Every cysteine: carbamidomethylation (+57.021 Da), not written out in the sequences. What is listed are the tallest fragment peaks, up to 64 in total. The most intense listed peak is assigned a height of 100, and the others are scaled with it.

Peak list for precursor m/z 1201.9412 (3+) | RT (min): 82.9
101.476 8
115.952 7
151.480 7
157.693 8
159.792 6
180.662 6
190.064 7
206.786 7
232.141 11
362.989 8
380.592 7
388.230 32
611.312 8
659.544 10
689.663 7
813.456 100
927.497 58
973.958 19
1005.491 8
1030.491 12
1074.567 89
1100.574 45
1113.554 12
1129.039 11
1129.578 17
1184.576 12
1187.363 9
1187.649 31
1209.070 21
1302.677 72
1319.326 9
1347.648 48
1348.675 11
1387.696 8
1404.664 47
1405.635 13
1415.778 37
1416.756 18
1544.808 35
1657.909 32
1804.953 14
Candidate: LN(+0.98)SKPQDLTDAYGPPSNFLEIDIFNPQTVGVGR
Probability: 65%
Other contenders: LNSKPQ(+0.98)DLTDAYGPPSNFLEIDIFNPQTVGVGR [25%]
Protein's organism: Homo sapiens
Identified fragments (top candidate): 232.141: y2; 388.230: y4; 813.456: y8; 927.497: y9; 1074.567: y10; 1187.649: y11; 1302.677: y12; 1415.778: y13; 1544.808: y14; 1657.909: y15; 1804.953: y16; 1100.574: y20++; 1113.554: b10; 1184.576: b11; 1347.648: b12; 1404.664: b13; 973.958: b18++; 1030.491: b19++; 1209.070: b22++

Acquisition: Organism(s): Homo sapiens. Digest: trypsin. Acquired with HCD fragmentation.